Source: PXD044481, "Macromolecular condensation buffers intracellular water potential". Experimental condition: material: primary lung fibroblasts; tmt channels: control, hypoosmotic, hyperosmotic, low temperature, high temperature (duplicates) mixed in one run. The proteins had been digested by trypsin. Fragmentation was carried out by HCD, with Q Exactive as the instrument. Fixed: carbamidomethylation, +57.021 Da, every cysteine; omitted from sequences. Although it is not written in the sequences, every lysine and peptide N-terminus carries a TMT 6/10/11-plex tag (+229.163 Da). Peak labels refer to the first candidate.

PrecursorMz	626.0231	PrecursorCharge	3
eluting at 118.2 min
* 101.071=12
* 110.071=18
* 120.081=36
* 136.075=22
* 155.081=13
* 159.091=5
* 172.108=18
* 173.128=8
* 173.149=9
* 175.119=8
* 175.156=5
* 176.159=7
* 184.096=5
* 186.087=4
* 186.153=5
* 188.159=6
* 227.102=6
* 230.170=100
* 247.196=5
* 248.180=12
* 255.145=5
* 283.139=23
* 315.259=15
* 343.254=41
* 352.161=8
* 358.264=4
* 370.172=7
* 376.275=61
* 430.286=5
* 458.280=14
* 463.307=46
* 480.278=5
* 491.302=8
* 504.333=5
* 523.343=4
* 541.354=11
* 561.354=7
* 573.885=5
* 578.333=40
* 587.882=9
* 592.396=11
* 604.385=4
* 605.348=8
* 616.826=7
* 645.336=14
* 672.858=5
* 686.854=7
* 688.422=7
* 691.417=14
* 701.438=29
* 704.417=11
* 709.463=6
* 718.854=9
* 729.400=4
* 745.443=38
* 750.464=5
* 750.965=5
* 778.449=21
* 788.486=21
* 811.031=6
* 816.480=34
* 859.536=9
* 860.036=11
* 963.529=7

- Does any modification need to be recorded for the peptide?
  Negative.

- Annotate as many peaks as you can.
  376.275 y1 +K
463.307 y2 +S
578.333 y3 +D
691.417 y4 +L
778.449 y5 +S
963.529 y7 +GQ
343.254 b1 +L
541.354 b3 +PT
688.422 b4 +F
745.443 b5 +G
816.480 b6 +A
358.264 y1-H2O
523.343 b3-H2O
315.259 a1
788.486 a6
155.081 internal PG
186.087 internal GQ
283.139 internal PGQ
370.172 internal PGQS
101.071 immonium Q
120.081 immonium F
230.170 whole tag

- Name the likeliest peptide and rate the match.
  LPTFGAPGQSLDSK [high, 99%]

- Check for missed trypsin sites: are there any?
  There are none.